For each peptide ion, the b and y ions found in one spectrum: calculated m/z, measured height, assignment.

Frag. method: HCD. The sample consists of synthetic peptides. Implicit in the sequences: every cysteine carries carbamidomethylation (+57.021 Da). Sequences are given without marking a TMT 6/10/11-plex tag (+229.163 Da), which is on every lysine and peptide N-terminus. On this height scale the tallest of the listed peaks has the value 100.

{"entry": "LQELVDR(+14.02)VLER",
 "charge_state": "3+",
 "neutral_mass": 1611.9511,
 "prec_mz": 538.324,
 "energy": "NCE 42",
 "mz_values": [175.119, 304.162, 343.254, 343.719, 401.233, 417.246, 450.767, 471.313, 507.309, 516.314, 549.329, 571.830, 598.864, 600.355, 635.859, 655.406, 686.431, 713.440, 719.927, 812.508, 927.535],
 "intensity_values": [100.0, 9.0, 31.0, 51.0, 3.0, 18.0, 2.0, 38.0, 13.0, 23.0, 9.0, 3.0, 5.0, 66.0, 5.0, 8.0, 5.0, 21.0, 11.0, 6.0, 8.0],
 "assignment": ["y1", "y2", "b1", "y5^2+", "y6^2+", "y3", "y7^2+", "b2", "y8^2+", "y4", "b7^2+", "y9^2+", "b8^2+", "b3", "y10^2+", "b9^2+", "y5", "b4", "b10^2+", "b5", "b6"]}

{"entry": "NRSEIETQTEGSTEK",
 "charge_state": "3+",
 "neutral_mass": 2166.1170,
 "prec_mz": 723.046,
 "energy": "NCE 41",
 "mz_values": [250.661, 294.177, 344.213, 358.698, 376.276, 415.240, 479.761, 500.314, 505.318, 530.285, 594.315, 606.366, 644.838, 693.398, 709.360, 716.389, 737.870, 750.419, 781.386, 829.473, 879.462, 958.516, 980.510, 1059.563, 1187.622, 1209.616],
 "intensity_values": [6.0, 7.0, 6.0, 58.0, 89.0, 13.0, 65.0, 5.0, 55.0, 35.0, 70.0, 48.0, 20.0, 39.0, 23.0, 22.0, 13.0, 100.0, 6.0, 8.0, 38.0, 23.0, 28.0, 12.0, 8.0, 6.0],
 "assignment": ["b2^2+", "b3^2+", "b1", "b4^2+", "y1", "b5^2+", "b6^2+", "b2", "y2", "b7^2+", "b8^2+", "y3", "b9^2+", "y4", "b10^2+", "b4", "b11^2+", "y5", "b12^2+", "b5", "y6", "b6", "y7", "b7", "b8", "y9"]}

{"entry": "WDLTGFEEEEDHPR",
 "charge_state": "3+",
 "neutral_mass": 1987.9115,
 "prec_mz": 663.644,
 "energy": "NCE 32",
 "mz_values": [175.119, 205.119, 262.632, 272.172, 391.675, 409.231, 416.250, 520.718, 524.258, 531.276, 594.252, 622.763, 644.361, 653.300, 745.408, 782.343, 802.430, 911.385, 949.498, 1040.428, 1078.541, 1187.496, 1207.583, 1244.518, 1580.695],
 "intensity_values": [19.0, 8.0, 3.0, 45.0, 4.0, 51.0, 6.0, 8.0, 18.0, 44.0, 3.0, 5.0, 38.0, 29.0, 30.0, 42.0, 100.0, 48.0, 34.0, 26.0, 23.0, 6.0, 12.0, 9.0, 6.0],
 "assignment": ["y1", "y3^2+", "y4^2+", "y2", "y6^2+", "y3", "b1", "y8^2+", "y4", "b2", "y9^2+", "y10^2+", "b3", "y5", "b4", "y6", "b5", "y7", "b6", "y8", "b7", "y9", "b8", "y10", "b11"]}